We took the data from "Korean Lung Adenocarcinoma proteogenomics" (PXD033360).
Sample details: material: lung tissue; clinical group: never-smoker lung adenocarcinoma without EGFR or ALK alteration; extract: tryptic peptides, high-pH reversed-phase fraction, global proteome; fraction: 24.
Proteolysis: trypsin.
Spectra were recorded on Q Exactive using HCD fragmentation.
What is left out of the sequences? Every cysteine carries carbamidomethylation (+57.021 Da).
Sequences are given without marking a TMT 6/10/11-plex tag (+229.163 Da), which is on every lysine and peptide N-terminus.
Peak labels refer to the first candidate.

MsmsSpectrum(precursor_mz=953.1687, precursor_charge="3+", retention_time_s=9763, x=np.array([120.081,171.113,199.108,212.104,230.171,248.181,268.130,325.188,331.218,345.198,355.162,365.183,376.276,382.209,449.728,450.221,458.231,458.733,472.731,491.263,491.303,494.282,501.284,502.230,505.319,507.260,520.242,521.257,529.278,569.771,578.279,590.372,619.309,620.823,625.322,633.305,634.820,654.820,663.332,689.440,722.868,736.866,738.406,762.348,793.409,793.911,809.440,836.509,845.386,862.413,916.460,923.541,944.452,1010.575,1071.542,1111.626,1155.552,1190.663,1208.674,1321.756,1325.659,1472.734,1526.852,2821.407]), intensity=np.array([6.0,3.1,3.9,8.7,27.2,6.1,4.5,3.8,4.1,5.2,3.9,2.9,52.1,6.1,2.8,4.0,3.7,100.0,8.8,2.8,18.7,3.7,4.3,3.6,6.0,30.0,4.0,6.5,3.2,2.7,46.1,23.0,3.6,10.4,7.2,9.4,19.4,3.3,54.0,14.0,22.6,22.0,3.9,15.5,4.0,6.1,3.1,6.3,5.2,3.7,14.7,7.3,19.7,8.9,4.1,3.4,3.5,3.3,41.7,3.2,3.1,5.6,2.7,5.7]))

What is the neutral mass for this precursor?
It comes to 2856.484 Da, via (m/z − 1.00728) × 3.

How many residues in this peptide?
22 residues.

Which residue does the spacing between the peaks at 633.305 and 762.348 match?
The step is 129.043; glutamate (E) has residue mass 129.043 and matches it.

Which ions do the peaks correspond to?
120.08 (Imm-F) | 230.17 (intact tag) | 325.19 (internal PNL) | 345.20 (b(1)) | 376.28 (y(1)) | 382.21 (internal PNLG) | 491.26 (a(3)) | 491.30 (y(2)) | 520.24 (internal PTSSF) | 529.28 (internal PNLGF) | 590.37 (y(3)) | 619.31 (internal PTSSFV) | 633.31 (b(4)) | 689.44 (y(4)) | 762.35 (b(5)) | 836.51 (y(5)) | 845.39 (b(6)-CH4SO) | 923.54 (y(6)) | 944.45 (b(7)-CH4SO) | 1010.58 (y(7)) | 1111.63 (y(8)) | 1155.55 (b(9)-CH4SO) | 1190.66 (y(9)-H2O) | 1208.67 (y(9)) | 1321.76 (y(10)) | 1325.66 (b(11)-CH4SO)

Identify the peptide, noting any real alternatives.
1) DSSNEM[+15.9949]VPNLGFIPTSSFVVDK | 0.90